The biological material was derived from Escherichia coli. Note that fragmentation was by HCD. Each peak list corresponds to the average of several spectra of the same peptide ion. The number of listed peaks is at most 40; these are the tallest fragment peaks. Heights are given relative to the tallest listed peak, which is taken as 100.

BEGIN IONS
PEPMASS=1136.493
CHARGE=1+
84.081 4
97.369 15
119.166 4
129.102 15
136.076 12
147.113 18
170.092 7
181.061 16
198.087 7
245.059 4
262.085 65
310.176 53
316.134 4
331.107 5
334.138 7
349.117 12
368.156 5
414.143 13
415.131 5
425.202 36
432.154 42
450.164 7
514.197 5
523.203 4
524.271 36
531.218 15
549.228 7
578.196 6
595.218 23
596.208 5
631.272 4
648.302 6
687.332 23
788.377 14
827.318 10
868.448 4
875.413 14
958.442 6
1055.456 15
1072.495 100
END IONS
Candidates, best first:
1. NM[+15.9949]STYVDYK (99%)
Intensity explained: 78% | Bond coverage: 7 of 8
What each peak is: y1 = 147.113, y2 = 310.176, y3 = 425.202, y4 = 524.271, y5 = 687.332, y6 = 788.377, y7 = 875.413, b2 = 262.085, b3 = 349.117, b4 = 450.164, b7 = 827.318, y1-H2O = 129.102, y8-CH4SO = 958.442, b2-CH4SO = 198.087, b4-H2O = 432.154, b5-CH4SO = 549.228, b5-H2O = 595.218, b6-CH4SO = 648.302, precursor-CH4SO = 1072.495, Imm-K-NH3 = 84.081, Imm-Y = 136.076